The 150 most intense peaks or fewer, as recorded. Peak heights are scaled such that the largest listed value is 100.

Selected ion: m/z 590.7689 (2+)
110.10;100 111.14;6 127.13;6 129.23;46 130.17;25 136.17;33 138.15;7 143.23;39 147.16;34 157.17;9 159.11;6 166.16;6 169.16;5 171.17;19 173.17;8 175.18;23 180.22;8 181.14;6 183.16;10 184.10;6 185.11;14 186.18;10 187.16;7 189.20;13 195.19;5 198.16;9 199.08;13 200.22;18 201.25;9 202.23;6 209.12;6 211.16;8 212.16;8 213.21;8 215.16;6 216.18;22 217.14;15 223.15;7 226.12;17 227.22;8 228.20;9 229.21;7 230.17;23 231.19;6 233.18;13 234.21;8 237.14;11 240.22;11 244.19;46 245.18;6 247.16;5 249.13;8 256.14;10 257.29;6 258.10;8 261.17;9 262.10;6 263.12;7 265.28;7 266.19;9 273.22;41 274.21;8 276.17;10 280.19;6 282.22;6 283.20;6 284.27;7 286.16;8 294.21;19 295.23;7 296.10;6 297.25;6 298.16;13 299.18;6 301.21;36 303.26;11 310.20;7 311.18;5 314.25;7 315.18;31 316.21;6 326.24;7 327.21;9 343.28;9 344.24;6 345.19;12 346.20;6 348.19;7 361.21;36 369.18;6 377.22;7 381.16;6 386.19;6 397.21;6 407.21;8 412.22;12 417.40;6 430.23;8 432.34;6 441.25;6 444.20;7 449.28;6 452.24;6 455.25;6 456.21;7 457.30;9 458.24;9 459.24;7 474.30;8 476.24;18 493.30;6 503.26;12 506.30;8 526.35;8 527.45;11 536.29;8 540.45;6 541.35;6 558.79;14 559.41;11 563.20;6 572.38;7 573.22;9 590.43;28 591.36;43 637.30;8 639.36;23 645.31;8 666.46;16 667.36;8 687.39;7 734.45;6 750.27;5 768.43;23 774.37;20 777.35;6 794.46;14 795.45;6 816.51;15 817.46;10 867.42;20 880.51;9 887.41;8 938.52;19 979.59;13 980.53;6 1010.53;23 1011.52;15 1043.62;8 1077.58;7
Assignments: y1-H2O at 129.23 | imm(Y) at 136.17 | y1 at 147.16 | a2 at 273.22 | y2-H2O at 276.17 | y2 at 294.21 | b2 at 301.21 | y3 at 407.21 | b3-H2O at 412.22 | b3 at 430.23 | y4 at 536.29 | b5 at 645.31 | b6 at 774.37 | y7 at 880.51 | b7 at 887.41 | y8 at 1043.62
Peptide call: HYETNELM(+15.99)K, probability 0.99
Chemical formula: C50H77N13O18S
Mass error: +0.2 ppm
Share of listed intensity explained: 17%
Species: Apis mellifera
Order not fixed by the main ion series: T4-N5

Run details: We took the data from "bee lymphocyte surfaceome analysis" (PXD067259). Derived from Apis mellifera. Sample conditions: material: hemocytes; extract: cell-surface tryptic shaving peptides. Proteolytic enzyme: trypsin. Fragmentation was carried out by HCD, with Orbitrap Exploris 240 as the instrument. Fragment masses are of low resolution, good to about 0.5 m/z.